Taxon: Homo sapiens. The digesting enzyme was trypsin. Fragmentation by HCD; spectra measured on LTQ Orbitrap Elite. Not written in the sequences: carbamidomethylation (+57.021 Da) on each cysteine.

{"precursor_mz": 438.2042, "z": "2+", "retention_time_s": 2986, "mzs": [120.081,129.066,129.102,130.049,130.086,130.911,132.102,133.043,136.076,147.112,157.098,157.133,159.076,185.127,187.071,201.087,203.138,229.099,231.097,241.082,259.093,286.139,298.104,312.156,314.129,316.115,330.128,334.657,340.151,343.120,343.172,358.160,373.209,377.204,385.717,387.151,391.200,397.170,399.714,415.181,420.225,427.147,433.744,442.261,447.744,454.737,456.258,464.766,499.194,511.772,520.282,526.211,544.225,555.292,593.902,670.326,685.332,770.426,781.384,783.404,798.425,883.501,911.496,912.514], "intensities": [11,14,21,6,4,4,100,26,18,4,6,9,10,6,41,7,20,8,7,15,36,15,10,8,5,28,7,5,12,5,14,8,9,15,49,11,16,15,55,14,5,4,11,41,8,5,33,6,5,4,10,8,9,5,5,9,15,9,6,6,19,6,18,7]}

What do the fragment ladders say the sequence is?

Precursor at m/z 438.2042 and 2+, hence neutral mass 874.394 Da.

We read the b series from the N-terminus, starting from a proton (1.007):
b2 259.093: +258.086 = tentatively E + E
b3 358.160: +99.067 = V
b4 415.181: +57.021 = G
b5 544.225: +129.044 = E
Subtract the last b ion from the whole peptide (MH+, less water): 313.17 = a gap, not read here

Partial sequence: [258.086]VGE[313.17].

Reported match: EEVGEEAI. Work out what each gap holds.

258.086 = EE (calculated 258.085)
313.17 = EAI (calculated 313.164)
Whole peptide: calculated 874.392 Da, measured 874.394.

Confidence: 99%
Peaks accounted for:
* 132.102 = y1
* 203.138 = y2
* 259.093 = b2
* 358.160 = b3
* 415.181 = b4
* 544.225 = b5
* 185.127 = y2-H2O
* 241.082 = b2-H2O
* 340.151 = b3-H2O
* 397.170 = b4-H2O
* 526.211 = b5-H2O
* 231.097 = a2
* 286.139 = EVG internal
* 298.104 = GEE-H2O internal
* 316.115 = GEE internal
* 330.128 = EEA internal
* 387.151 = GEEA internal